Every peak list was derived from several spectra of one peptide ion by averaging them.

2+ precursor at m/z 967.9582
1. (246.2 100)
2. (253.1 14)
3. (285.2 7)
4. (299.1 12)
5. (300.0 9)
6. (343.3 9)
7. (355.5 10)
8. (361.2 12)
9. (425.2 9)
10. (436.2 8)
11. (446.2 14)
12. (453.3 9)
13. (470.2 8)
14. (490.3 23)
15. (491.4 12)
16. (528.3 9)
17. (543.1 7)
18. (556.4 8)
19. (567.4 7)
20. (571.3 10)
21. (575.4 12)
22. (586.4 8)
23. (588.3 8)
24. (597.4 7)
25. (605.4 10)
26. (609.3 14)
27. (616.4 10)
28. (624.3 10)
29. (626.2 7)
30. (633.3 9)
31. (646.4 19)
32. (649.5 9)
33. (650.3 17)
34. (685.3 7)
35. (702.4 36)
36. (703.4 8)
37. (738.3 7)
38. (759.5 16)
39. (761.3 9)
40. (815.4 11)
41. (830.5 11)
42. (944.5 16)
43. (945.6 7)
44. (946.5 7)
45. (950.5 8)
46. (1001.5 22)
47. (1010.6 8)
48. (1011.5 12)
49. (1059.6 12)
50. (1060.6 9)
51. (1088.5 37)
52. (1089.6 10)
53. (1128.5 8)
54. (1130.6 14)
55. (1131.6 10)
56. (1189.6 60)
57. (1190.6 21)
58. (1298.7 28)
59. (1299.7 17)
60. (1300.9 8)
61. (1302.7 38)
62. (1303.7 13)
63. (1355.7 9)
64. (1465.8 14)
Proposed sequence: NAIGNYITSGELPDEN[Deamidated]AR
Conf.: confident, 99%
PTMs: deamidation on N16 | Elemental formula: C81H127N23O32 | Calculated mass: 1933.9017 Da | Explained intensity: 56% | Source protein: AMP nucleosidase (amn, P0AE12) | Residues: 30-47 | Stretches of unproven order: N1-I3, G4-N5, A17-R18
Marked peaks: 246.2 = y2 | 299.1 = b3 | 343.3 = y3-18 | 361.2 = y3 | 453.3 = b5-17 | 470.2 = b5 | 490.3 = y4 | 588.3 = y5-17 | 605.4 = y5 | 616.4 = b6-17 | 633.3 = b6 | 685.3 = y6-17 | 702.4 = y6 | 703.4 = y6 iso1 | 815.4 = y7 | 830.5 = b8-17 | 944.5 = y8 | 945.6 = y8 iso1 | 1001.5 = y9 | 1088.5 = y10 | 1089.6 = y10 iso1 | 1189.6 = y11 | 1190.6 = y11 iso1 | 1302.7 = y12 | 1303.7 = y12 iso1 | 1465.8 = y13

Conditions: Origin (species): Escherichia coli. Fragmentation: HCD. The fragment scans are low resolution (about ±0.5 m/z).